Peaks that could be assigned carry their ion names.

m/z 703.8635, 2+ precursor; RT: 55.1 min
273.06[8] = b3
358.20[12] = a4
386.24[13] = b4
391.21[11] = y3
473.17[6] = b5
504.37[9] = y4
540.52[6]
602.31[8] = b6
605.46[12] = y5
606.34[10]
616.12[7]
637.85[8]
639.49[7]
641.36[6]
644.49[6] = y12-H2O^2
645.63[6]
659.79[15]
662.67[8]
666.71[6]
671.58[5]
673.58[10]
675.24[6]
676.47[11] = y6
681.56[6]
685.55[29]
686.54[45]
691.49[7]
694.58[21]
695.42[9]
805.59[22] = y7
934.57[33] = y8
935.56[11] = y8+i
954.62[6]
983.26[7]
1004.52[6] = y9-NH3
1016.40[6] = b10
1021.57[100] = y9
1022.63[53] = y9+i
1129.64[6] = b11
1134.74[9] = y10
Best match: TGNISEEATLLMK
Conf.: 0.99
Modified residues: none | Elemental formula: C59H103N15O22S | Monoisotopic mass: 1405.7123 Da | Error: +0.1 ppm | Share of listed intensity explained: 60% | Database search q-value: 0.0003

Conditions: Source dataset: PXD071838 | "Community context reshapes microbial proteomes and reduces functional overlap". Seven gut bacterial species were grown in YCFA medium with wheat straw fiber or fructose as single cultures, pairwise cultures and four-member consortia to test how community partners reshape each species' proteome. Cell pellets and culture supernatants were profiled by GeLC-MS/MS or fractionated shotgun proteomics. The proteins had been digested by trypsin. Fragmentation used: CID. Low-resolution MS/MS; allow 0.5 m/z on fragment masses.